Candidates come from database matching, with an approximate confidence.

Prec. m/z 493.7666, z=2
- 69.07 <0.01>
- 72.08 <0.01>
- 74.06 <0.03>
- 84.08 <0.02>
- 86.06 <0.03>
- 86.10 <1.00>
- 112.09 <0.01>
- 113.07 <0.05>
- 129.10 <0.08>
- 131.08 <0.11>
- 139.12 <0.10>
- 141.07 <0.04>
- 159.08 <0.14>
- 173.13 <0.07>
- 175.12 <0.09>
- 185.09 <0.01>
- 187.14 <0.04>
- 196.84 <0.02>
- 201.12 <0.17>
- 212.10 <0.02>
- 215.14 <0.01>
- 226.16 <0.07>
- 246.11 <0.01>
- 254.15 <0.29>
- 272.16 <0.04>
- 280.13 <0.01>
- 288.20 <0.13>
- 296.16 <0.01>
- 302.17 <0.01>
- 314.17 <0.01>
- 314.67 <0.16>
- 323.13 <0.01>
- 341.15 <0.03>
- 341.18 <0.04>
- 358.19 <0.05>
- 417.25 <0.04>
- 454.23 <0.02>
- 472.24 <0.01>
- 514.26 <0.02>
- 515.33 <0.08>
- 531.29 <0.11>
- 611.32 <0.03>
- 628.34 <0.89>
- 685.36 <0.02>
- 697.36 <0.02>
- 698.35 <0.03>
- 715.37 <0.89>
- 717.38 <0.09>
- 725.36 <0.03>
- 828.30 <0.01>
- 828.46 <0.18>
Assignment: GTISPNELR
How sure: near certain
PTMs: none; Chemical formula: C41H71N13O15; Monoisotopic mass: 985.5193 Da; Precursor error: -0.6 ppm; Cleavages seen: 7 of 8; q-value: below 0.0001; Organism: Sordaria macrospora
Peaks accounted for:
- 74.06: immonium T
- 86.10: immonium L/I
- 112.09: immonium R-17
- 131.08: a2
- 141.07: b2-18
- 159.08: b2
- 173.13: int IS-28
- 175.12: y1
- 185.09: int SP
- 187.14: int TI-28
- 201.12: int IS
- 212.10: int PN
- 215.14: int TI
- 254.15: b3-18
- 272.16: b3
- 288.20: y2
- 302.17: int TIS
- 314.67: y5^2+
- 323.13: int PNE-18
- 341.15: int PNE
- 341.18: b4-18
- 358.19: y6^2+
- 417.25: y3
- 454.23: int PNEL
- 514.26: y4-17
- 531.29: y4
- 611.32: y5-17
- 628.34: y5
- 697.36: y6-18
- 698.35: y6-17
- 715.37: y6
- 828.46: y7

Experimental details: Sample origin: Sordaria macrospora. Recorded for this sample: strain: R19027 (wild type); genotype: wild type; genome: PRJNA391581; material: mycelium; time: 7 days; medium: BMM liquid medium; method: trypsin digestion, pH 8. Digestion of the proteins employed trypsin.